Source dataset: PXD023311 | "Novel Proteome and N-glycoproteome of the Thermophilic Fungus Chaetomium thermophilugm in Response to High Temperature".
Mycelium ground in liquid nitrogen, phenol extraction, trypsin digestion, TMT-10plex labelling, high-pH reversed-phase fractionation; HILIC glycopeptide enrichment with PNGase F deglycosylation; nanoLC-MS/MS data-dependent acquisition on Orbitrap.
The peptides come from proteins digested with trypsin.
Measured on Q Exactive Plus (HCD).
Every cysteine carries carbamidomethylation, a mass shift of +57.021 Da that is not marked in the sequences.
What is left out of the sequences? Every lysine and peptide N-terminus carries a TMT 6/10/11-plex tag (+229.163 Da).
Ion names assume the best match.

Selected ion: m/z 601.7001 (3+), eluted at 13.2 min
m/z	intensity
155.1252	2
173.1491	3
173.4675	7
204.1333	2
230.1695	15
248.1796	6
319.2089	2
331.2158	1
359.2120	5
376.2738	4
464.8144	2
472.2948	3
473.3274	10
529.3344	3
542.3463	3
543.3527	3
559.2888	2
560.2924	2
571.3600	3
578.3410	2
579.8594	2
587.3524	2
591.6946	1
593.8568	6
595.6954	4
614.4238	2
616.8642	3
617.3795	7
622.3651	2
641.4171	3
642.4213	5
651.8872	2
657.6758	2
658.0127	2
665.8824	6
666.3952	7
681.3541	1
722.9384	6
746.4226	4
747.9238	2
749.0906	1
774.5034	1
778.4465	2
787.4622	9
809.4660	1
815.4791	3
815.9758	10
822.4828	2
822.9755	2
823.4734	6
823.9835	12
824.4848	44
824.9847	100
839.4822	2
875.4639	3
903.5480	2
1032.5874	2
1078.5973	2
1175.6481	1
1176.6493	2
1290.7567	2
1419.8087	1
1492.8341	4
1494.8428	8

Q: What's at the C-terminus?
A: K (lysine).

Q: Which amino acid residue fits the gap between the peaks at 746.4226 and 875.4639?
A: The separation is 129.0413, consistent with glutamate (E) at residue mass 129.0426.

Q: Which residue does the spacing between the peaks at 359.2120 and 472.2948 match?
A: The gap equals 113.0828 and corresponds to leucine or isoleucine (L/I), which has a residue mass of 113.0841.

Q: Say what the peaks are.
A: 230.1695: whole tag, 331.2158: a1, 359.2120: b1, 376.2738: y1, 464.8144: b4++, 472.2948: b2, 473.3274: y2, 529.3344: b5++, 542.3463: y3-H2O, 571.3600: b3, 593.8568: b6++, 595.6954: p-H2O+++, 616.8642: y7++, 617.3795: y4, 622.3651: b7++, 665.8824: b8++, 666.3952: y8++, 722.9384: y9++, 746.4226: y5, 875.4639: y6

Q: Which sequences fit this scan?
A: EIVKEEGSPK
Assignment confidence: secure, 99%
Other possibilities: none